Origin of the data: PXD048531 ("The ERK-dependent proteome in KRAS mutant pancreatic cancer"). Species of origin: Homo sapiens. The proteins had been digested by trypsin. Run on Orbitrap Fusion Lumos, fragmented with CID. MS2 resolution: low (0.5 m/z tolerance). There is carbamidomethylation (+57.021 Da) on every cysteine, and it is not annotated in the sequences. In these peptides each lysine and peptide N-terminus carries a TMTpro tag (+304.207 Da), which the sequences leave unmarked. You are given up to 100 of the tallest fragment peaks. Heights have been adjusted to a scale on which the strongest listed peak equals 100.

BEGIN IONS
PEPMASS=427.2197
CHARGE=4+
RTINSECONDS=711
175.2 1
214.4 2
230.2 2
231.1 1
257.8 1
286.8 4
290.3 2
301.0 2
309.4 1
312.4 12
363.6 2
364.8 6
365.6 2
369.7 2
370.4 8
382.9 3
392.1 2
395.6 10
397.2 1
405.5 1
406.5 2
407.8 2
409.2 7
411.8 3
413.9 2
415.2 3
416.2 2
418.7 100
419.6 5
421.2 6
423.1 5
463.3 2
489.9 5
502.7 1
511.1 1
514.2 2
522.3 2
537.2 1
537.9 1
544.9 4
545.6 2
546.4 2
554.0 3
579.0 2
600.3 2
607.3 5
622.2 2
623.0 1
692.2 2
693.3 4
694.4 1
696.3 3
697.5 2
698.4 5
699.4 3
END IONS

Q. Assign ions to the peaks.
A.
  489.9 y(8)++
  554.0 y(9)++
  622.2 y(10)++
  546.4 b(7)++

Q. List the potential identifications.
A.
* GTHQLYSTSHDR [99%]

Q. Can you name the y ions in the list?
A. y8, y9 and y10.

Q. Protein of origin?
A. U3 small nucleolar RNA-interacting protein 2 (RRP9, O43818), residues 252 to 263.